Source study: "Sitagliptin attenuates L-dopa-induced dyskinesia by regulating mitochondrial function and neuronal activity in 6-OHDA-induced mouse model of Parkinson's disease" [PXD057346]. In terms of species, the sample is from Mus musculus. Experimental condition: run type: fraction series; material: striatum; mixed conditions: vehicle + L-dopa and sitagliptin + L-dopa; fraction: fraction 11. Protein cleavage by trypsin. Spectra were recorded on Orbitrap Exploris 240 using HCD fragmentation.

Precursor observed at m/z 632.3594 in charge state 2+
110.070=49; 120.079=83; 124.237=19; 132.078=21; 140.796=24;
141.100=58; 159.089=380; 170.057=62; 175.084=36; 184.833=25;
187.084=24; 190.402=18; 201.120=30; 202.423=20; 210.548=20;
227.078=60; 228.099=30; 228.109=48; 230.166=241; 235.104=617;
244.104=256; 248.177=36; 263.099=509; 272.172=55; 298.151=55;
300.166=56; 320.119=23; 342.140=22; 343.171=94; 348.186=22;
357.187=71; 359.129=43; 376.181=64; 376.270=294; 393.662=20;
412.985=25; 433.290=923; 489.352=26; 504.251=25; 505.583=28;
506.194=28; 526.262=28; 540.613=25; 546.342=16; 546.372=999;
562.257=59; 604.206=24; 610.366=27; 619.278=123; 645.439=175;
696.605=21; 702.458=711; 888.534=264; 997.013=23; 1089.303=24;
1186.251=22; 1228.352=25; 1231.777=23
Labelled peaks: {"376.270": "y1", "433.290": "y2", "546.372": "y3", "645.439": "y4", "702.458": "y5", "888.534": "y6", "263.099": "b2", "376.181": "b3", "562.257": "b4", "619.278": "b5", "235.104": "a2", "348.186": "a3", "244.104": "int. WG", "272.172": "int. IW-CO", "300.166": "int. IW", "343.171": "int. WGV", "357.187": "int. IWG", "504.251": "int. FIWG", "120.079": "imm. F", "159.089": "imm. W", "230.166": "intact tag"}
Top hit: DFIWGVIGK[TMT6plex] (prob. 0.99)
Modifications: a TMT 6/10/11-plex tag on K9; Calculated mass: 1262.7226 Da; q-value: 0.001; Source protein: Protein kinase C epsilon type (Prkce, P16054); Position in protein: 188-196; Species: Mus musculus